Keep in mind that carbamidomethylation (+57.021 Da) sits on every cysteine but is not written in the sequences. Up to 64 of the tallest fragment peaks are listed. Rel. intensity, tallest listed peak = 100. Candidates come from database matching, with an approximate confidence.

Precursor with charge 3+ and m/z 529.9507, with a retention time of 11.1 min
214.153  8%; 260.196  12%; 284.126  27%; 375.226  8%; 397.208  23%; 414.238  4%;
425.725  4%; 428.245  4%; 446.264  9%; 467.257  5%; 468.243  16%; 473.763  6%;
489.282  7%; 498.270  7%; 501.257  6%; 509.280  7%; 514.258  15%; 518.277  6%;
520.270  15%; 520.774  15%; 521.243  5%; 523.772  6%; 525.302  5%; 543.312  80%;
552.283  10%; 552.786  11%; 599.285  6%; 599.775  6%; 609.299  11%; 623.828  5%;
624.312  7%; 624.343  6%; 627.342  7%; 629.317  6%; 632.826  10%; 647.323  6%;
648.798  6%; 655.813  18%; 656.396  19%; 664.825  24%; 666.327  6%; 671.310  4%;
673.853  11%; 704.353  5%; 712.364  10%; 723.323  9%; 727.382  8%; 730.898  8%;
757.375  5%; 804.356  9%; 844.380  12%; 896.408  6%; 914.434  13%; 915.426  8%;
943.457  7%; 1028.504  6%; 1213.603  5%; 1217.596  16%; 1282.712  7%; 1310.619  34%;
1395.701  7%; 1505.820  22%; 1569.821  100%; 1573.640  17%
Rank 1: QLKDM[Oxidation]GDKLPADLK (0.50); QLKDM[Oxidation]GDKIPADLK (0.50)
The sequence fits with Ile and with Leu.
Measured neutral mass: 1586.830 Da
Identified fragments (first sequence): 214.153 (a2); 260.196 (y2); 375.226 (y3); 397.208 (internal LPAD); 428.245 (y4-H2O); 446.264 (y4); 467.257 (b4-H2O); 468.243 (b4-NH3); 514.258 (b9-H2O 2+); 525.302 (y5-H2O); 543.312 (y5); 552.283 (y10 2+); 552.786 (y10 2+ M+1); 655.813 (b12-H2O 2+); 656.396 (y6); 664.825 (b12 2+); 671.310 (b6-H2O); 673.853 (y12 2+); 712.364 (b13-H2O 2+); 804.356 (b7); 914.434 (b8-H2O); 915.426 (b8-NH3); 1028.504 (b9-NH3); 1213.603 (b11); 1310.619 (b12-H2O)

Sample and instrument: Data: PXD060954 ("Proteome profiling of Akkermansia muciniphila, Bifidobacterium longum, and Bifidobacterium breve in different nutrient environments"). Sample origin: Akkermansia muciniphila ATCC BAA-835. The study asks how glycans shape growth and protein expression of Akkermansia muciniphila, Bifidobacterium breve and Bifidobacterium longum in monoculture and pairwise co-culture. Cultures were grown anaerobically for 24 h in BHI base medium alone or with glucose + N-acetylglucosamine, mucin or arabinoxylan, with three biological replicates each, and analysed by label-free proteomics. Digest: trypsin. The instrument used was timsTOF Pro.